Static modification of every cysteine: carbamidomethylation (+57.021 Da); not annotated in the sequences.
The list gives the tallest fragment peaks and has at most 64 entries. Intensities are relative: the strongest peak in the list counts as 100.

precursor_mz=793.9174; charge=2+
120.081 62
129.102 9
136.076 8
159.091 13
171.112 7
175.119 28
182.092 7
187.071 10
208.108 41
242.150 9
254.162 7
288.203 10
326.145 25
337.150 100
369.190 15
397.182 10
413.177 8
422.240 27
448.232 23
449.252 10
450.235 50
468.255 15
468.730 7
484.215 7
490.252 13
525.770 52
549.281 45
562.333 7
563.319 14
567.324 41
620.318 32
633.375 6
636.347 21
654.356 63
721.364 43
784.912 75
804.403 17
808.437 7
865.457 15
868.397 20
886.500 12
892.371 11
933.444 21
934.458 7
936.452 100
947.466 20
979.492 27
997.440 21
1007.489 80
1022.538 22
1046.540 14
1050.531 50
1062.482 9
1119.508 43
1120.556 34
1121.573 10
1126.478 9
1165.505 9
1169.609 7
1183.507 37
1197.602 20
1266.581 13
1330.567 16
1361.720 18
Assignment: VAAEGLVGSYIHTGGR
Confidence: 90%
Elemental formula: C69H111N21O22
Matched intensity: 9%
Precursor neutral mass: 1585.820 Da
Residues whose order the peaks leave open: V1-A2, E4-L6, V7-G15
Annotation:
120.081 62 none
129.102 9 none
136.076 8 imm(Y)
159.091 13 none
171.112 7 b2
175.119 28 y1
182.092 7 none
187.071 10 none
208.108 41 none
242.150 9 b3
254.162 7 none
288.203 10 none
326.145 25 none
337.150 100 none
369.190 15 none
397.182 10 none
413.177 8 none
422.240 27 none
448.232 23 none
449.252 10 none
450.235 50 none
468.255 15 none
468.730 7 none
484.215 7 none
490.252 13 none
525.770 52 none
549.281 45 none
562.333 7 none
563.319 14 none
567.324 41 none
620.318 32 none
633.375 6 none
636.347 21 none
654.356 63 none
721.364 43 none
784.912 75 prec-H2O²⁺
804.403 17 none
808.437 7 none
865.457 15 none
868.397 20 none
886.500 12 none
892.371 11 none
933.444 21 none
934.458 7 none
936.452 100 none
947.466 20 none
979.492 27 none
997.440 21 none
1007.489 80 none
1022.538 22 none
1046.540 14 y10
1050.531 50 none
1062.482 9 none
1119.508 43 none
1120.556 34 none
1121.573 10 none
1126.478 9 none
1165.505 9 none
1169.609 7 none
1183.507 37 none
1197.602 20 none
1266.581 13 none
1330.567 16 none
1361.720 18 none
Further peaks fit a co-eluting peptide: RPDVVSPGGNAFGEEM(+15.99)TATCLR/3 at m/z 794.04, with b2 254.162, y2 288.203, b3 369.190, y3 448.232, b4 468.255, y4 549.281, b5 567.324, y5 620.318, b6 654.356, y6 721.364, b9 865.457, y7 868.397, b10 979.492, y8 997.440, b11 1050.531, y9 1126.478, y10 1183.507, b12 1197.602, y11 1330.567

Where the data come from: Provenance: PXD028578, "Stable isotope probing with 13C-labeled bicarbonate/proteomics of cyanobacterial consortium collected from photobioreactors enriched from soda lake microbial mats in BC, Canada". Proteolytic enzyme: trypsin. Setup: Q Exactive, HCD.